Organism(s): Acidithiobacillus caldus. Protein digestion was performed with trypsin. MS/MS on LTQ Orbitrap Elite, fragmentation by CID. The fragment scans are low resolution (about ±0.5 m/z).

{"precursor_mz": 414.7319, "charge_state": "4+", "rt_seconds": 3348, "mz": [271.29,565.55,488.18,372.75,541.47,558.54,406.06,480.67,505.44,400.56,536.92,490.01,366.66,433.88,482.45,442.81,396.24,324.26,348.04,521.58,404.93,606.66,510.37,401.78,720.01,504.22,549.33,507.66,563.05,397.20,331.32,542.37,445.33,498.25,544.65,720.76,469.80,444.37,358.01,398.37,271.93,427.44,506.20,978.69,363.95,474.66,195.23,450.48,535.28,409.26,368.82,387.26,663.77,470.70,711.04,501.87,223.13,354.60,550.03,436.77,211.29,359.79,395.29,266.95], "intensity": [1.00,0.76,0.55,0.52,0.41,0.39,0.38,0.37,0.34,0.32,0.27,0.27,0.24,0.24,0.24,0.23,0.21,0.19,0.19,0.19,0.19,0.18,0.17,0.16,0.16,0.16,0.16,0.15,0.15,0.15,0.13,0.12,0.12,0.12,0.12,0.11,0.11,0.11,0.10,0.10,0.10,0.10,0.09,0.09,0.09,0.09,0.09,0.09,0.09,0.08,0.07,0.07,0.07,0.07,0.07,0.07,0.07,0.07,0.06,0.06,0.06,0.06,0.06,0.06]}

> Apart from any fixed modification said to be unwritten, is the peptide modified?
Nope.

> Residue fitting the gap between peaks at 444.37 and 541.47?
Here the gap is 97.10, a match for proline (P) with its residue mass of 97.05.

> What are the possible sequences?
GHIHSDAFLHPILAK
Confidence in the match: very high

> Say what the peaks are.
195.23 b2+, 266.95 b5++, 271.29 y5++, 324.26 b6++, 331.32 y3+, 359.79 b7++, 372.75 b10+++, 387.26 y7-H2O++, 396.24 y7++, 404.93 y11+++ or b11+++, 442.81 b12+++, 444.37 y4+, 445.33 b4+, 450.48 y12+++, 469.80 y8++, 480.67 b13+++ or b9-H2O++, 488.18 y13+++, 490.01 b9++, 504.22 b14+++ or a5+, 505.44 y9++, 541.47 y5+, 542.37 y5+ iso1, 549.33 b10-H2O++, 558.54 b10++, 563.05 y10++, 606.66 y11++ or b11++, 663.77 b12++, 711.04 b13-H2O++, 720.01 b13++

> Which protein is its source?
Phosphate acetyltransferase (BAE27_13435, A0A1E7YSK6), residues 102 to 116.

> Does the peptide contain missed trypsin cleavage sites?
There are none.

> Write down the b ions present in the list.
b2, b4, b5, b6, b7, b9, b10, b12 and b13.

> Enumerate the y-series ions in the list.
y3, y4, y5, y7, y8, y9, y10, y12 and y13.